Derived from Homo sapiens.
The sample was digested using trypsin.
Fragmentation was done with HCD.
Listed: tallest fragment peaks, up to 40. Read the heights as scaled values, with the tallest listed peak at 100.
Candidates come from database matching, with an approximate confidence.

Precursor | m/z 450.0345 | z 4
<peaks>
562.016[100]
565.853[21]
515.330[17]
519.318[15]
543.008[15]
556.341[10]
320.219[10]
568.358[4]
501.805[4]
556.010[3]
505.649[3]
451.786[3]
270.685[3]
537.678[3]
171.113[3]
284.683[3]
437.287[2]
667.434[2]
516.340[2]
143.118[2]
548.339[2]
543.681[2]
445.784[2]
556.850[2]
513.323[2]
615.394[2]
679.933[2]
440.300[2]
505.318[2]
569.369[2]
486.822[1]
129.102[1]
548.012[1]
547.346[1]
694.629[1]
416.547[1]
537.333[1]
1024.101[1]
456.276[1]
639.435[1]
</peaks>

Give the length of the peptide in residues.
Residue count: 16.

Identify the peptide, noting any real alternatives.
LGLRQVTGVTRVTIRK
Confidence: 99%

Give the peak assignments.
{"y7^2": 437.287, "y8^2": 486.822, "y9^2": 515.330, "y10^2": 565.853, "y11^2": 615.394, "y13^3": 505.318, "y14^3": 543.008, "y15^3": 562.016, "b2": 171.113, "b4": 440.300, "b5": 568.358, "b5^2": 284.683, "b6": 667.434, "y1-H2O": 129.102, "y10-H2O^2": 556.850, "a2": 143.118, "a6": 639.435, "precursor-NH3^4": 445.784}

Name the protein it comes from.
Nascent polypeptide-associated complex subunit alpha (NACA, Q13765), residues 83 to 98.

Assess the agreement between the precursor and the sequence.
By calculation the m/z is 450.0350, which means an error of -1.1 ppm.

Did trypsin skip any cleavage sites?
Cleavage was missed after R4, R11 and R15, for a total of 3.